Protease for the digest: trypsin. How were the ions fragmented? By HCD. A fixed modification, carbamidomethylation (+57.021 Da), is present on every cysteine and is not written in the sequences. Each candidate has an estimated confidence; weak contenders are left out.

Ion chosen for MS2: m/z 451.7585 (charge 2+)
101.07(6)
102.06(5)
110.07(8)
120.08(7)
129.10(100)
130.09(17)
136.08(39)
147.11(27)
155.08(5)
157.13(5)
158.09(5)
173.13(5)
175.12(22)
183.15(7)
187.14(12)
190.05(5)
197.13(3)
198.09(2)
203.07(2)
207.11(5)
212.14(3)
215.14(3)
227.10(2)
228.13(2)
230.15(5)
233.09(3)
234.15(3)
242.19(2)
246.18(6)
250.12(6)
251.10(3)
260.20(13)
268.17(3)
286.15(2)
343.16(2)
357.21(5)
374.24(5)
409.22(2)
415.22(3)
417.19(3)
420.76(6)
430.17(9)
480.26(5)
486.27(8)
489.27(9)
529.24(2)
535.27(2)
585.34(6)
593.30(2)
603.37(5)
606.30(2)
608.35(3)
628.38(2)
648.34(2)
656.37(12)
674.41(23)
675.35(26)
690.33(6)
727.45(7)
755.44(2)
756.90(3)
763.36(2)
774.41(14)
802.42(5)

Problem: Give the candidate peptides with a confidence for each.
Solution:
* KVWDQVK	99%

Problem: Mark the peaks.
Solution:
- 101.07: immonium Q
- 129.10: y1-H2O
- 130.09: y1-NH3
- 147.11: y1
- 246.18: y2
- 343.16: internal DQV
- 357.21: y3-NH3
- 374.24: y3
- 430.17: internal WDQ
- 489.27: y4
- 529.24: internal VWDQ
- 675.35: y5
- 774.41: y6

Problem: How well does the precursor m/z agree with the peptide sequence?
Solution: The deviation from the calculated m/z of 451.7584 is +0.3 ppm.

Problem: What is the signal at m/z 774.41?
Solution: The m/z 774.41 peak is y6, meaning the last 6 residues (VWDQVK), charge 1+.

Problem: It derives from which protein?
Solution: SWI/SNF-related matrix-associated actin-dependent regulator of chromatin subfamily E member 1 (SMARCE1, Q969G3, Homo sapiens), residues 79 to 85 (other genes whose proteins hold it: 1).